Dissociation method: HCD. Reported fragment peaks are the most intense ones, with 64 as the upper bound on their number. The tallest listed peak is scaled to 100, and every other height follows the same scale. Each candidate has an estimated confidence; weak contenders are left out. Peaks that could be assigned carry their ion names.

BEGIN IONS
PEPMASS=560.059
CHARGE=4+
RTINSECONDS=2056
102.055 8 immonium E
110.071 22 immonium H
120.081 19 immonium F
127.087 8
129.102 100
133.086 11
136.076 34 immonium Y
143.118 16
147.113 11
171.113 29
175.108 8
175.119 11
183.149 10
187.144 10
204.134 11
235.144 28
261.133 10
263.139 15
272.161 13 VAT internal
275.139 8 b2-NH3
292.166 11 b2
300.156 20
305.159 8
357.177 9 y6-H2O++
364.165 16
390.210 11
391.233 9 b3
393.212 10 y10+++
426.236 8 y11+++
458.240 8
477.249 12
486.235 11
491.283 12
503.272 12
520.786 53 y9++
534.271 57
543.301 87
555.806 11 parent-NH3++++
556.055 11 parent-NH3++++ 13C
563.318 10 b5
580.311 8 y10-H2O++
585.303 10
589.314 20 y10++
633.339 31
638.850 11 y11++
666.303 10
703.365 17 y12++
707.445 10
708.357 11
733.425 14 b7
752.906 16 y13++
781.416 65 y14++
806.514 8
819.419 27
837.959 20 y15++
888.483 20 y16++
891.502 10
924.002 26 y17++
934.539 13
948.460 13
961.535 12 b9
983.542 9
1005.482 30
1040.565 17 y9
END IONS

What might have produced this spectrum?
KYVATLGVEVHPLVFHTNRG
Assignment confidence: confident
Could also be: -

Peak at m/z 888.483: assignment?
m/z 888.483 is assigned as y16++, that is, the last 16 residues (TLGVEVHPLVFHTNRG), charge 2+.

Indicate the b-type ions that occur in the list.
b2, b3, b5, b7 and b9.

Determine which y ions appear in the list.
y9, y10, y11, y12, y13, y14, y15, y16 and y17.